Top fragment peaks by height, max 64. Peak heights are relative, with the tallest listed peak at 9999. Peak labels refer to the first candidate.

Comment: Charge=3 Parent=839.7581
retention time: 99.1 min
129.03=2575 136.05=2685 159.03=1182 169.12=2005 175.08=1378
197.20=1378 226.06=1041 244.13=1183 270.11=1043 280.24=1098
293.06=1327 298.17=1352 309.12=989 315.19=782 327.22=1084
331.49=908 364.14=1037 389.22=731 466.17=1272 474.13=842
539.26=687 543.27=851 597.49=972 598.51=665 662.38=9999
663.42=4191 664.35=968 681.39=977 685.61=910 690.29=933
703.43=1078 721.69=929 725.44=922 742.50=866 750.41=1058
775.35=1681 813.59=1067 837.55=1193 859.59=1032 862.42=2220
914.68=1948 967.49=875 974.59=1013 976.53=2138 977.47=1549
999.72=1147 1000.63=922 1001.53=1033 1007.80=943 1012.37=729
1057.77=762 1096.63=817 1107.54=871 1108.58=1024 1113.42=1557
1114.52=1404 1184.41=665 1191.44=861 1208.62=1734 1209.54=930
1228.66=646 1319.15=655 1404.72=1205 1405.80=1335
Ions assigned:
  175.08 y1 +R
  466.17 y3 +YQ
  662.38 y5 +PV
  775.35 y6 +I
  862.42 y7 +S
  976.53 y8 +N
  1107.54 y9 +M
  1208.62 y10 +T
  1404.72 y12 +PV
  914.68 y15(2+) +FYL
  293.06 b2 +YE
  364.14 b3 +A
  690.29 b6 +PQT
  750.41 y13-H2O(2+)
  1113.42 b9 or y19(2+)
  136.05 imm. Y
  663.42 y5 M+1
  977.47 y8 M+1
  1209.54 y10 M+1
Best hit: YEAPQTFYLPVTMNSIPVYQR
Confidence in the match: 99%
Other contenders: none close
Chemical formula: C117H173N27O33S
Monoisotopic mass: 2516.2410 Da
Error: +4.6 ppm
Intensity explained: 46%
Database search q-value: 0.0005
Precursor neutral mass: 2516.252 Da

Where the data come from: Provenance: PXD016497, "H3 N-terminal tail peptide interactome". The specimen is from Xenopus laevis. Experimental condition: material: egg extract; extract: biotinylated H3.3 N-terminal tail peptide pull-down, streptavidin beads. Proteins were subjected to digestion with trypsin. The measurements used Orbitrap Fusion as the mass spectrometer and HCD for fragmentation. Fragment tolerance: 0.5 m/z.